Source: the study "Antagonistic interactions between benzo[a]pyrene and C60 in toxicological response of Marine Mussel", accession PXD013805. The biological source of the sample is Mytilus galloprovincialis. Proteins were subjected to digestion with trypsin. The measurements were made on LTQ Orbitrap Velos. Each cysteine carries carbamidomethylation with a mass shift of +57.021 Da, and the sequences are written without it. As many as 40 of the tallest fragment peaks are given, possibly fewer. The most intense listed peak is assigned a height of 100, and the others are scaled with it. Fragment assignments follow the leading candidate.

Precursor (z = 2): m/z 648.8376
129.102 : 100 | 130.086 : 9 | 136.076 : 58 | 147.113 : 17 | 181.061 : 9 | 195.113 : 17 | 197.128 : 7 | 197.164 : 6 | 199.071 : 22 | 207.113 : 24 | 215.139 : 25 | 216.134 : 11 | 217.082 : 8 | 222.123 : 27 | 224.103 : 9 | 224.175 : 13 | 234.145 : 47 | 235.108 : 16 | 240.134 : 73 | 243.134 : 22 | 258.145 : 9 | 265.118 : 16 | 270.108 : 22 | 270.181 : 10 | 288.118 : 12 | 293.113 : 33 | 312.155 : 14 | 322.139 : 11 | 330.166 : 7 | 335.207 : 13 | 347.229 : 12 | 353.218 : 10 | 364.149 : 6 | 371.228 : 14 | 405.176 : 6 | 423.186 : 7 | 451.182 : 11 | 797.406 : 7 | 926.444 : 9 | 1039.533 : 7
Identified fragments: 147.113 -> y1, 234.145 -> y2, 347.229 -> y3, 797.406 -> y7, 926.444 -> y8, 1039.533 -> y9, 258.145 -> b2, 371.228 -> b3, 129.102 -> y1-H2O, 130.086 -> y1-NH3, 216.134 -> y2-H2O, 240.134 -> b2-H2O, 353.218 -> b3-H2O, 270.108 -> ESA-H2O internal, 288.118 -> ESA internal, 312.155 -> IES-H2O internal, 322.139 -> SAY internal, 330.166 -> IES internal, 364.149 -> AYE internal, 451.182 -> ESAY internal, 136.076 -> imm Y
Assignment: EKIESAYEISK (confidence 0.99)
Mods: none | Monoisotopic mass: 1295.6609 Da | Precursor error: -0.2 ppm | Intensity explained: 62% | Protein: Chitinase (MGAL_10B011219, A0A8B6E560) | Residues: 452-462 | Species: Mytilus galloprovincialis | Residues the ladder does not order: E1-K2, S5-E8